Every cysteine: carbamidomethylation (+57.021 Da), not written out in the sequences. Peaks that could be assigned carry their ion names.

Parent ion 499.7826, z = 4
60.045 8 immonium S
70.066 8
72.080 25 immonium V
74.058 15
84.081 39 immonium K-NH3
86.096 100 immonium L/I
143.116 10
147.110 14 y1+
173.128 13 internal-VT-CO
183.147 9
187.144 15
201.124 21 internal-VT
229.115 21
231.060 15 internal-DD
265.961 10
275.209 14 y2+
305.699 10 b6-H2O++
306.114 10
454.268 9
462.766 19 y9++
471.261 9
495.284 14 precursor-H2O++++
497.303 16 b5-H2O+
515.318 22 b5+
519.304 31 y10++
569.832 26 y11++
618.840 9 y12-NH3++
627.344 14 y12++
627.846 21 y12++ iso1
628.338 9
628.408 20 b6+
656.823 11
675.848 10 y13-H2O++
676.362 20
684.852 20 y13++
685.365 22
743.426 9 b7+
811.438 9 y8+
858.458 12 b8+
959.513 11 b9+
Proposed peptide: KVTVSLDDTIILHGGGDKK
How sure: 99%
Error: +0.6 ppm
Intensity explained: 75%
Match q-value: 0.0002
Measured neutral mass: 1995.101 Da

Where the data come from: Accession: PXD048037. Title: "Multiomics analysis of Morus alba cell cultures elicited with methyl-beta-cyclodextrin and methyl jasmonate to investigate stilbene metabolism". organism=Morus alba. The sample: material: suspension culture cells; extract: total protein, phenol extraction, tryptic digest; time: 72 h. Digestion enzyme: trypsin. Spectra from 6550 iFunnel Q-TOF LC/MS, fragmentation method CID.